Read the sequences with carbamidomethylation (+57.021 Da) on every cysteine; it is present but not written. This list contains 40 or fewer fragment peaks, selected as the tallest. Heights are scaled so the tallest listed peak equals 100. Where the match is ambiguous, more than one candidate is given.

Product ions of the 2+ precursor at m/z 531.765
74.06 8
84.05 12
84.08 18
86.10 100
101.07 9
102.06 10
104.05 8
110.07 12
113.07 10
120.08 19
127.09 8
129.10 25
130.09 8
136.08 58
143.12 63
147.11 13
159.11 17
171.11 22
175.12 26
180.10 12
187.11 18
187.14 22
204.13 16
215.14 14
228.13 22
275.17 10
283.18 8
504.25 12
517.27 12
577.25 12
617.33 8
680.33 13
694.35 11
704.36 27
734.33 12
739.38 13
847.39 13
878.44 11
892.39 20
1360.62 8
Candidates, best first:
* GLGMSLNDAGK [99%]
Formula: C43H75N13O16S
Bonds covered: 7 of 10
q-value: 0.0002
Measured neutral mass: 1061.515 Da
Assignments:
74.06 8 ?
84.05 12 ?
84.08 18 imm K-NH3
86.10 100 imm L/I
101.07 9 ?
102.06 10 ?
104.05 8 imm M
110.07 12 ?
113.07 10 ?
120.08 19 ?
127.09 8 ?
129.10 25 y1-H2O
130.09 8 y1-NH3
136.08 58 ?
143.12 63 a2
147.11 13 y1
159.11 17 ?
171.11 22 b2
175.12 26 ?
180.10 12 ?
187.11 18 y2-NH3
187.14 22 ?
204.13 16 y2
215.14 14 ?
228.13 22 b3
275.17 10 y3
283.18 8 ?
504.25 12 ?
517.27 12 ?
577.25 12 ?
617.33 8 y6
680.33 13 ?
694.35 11 ?
704.36 27 y7
734.33 12 ?
739.38 13 ?
847.39 13 ?
878.44 11 ?
892.39 20 ?
1360.62 8 ?

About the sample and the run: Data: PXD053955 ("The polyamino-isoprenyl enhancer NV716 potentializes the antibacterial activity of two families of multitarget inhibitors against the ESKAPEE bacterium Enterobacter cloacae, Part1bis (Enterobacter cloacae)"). The analysed material came from Enterobacter cloacae. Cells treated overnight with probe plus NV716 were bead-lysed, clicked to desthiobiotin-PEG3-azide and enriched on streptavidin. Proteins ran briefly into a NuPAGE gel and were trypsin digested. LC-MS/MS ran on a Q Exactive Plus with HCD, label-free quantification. Digested with trypsin. Instrument for these spectra: Q Exactive Plus. Note that fragments of known charge are reported as if singly charged.